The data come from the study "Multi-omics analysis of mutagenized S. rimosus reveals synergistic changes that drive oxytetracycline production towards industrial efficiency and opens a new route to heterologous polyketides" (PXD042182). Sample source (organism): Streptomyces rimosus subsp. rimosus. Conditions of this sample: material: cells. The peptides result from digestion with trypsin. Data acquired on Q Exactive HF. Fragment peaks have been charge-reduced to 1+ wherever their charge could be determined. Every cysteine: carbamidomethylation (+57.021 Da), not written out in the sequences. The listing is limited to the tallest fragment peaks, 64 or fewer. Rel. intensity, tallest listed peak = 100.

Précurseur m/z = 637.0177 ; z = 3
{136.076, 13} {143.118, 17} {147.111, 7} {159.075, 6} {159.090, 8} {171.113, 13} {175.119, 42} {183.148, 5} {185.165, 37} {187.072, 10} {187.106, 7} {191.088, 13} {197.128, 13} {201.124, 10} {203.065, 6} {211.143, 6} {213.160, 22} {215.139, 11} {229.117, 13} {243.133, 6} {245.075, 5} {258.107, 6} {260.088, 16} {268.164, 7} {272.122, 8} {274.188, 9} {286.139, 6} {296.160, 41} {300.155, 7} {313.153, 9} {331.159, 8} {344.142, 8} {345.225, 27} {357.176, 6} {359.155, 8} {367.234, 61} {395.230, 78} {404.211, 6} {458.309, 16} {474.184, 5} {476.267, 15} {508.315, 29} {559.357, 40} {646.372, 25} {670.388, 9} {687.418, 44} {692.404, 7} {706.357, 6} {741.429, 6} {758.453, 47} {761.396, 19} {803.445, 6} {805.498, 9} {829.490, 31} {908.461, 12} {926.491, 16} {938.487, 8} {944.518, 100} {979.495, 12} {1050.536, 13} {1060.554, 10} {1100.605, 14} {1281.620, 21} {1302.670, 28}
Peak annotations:
- internal AV-CO, 143.12
- internal DA-CO, 159.08
- internal AV, 171.11
- y1, 175.12
- internal VL-CO, 185.17
- internal DA, 187.07
- internal VS, 187.11
- a2, 197.13
- internal SD, 203.07
- internal VL, 213.16
- internal TI, 215.14
- internal DAA, 258.11
- internal SDG, 260.09
- a3, 268.16
- internal DGV, 272.12
- y2, 274.19
- internal VDA, 286.14
- b3, 296.16
- y3, 345.23
- internal VDAA, 357.18
- internal VSDG, 359.16
- a4, 367.23
- b4, 395.23
- y4, 458.31
- b5, 508.32
- y5, 559.36
- y6-NH3, 670.39
- y6, 687.42
- y7-NH3, 741.43
- y7, 758.45
- y8, 829.49
- y9, 944.52
- y11, 1100.61
- y13, 1302.67
Possible peptides:
  (-17.03)-QIAVLVSDGVDAAQTIAVR (almost certain)
Formula: C83H141N23O28; Calculated mass: 1908.0316 Da; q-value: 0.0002; Protein match: Catalase (katE, A0ABY3ZCM1); Taxon: Streptomyces rimosus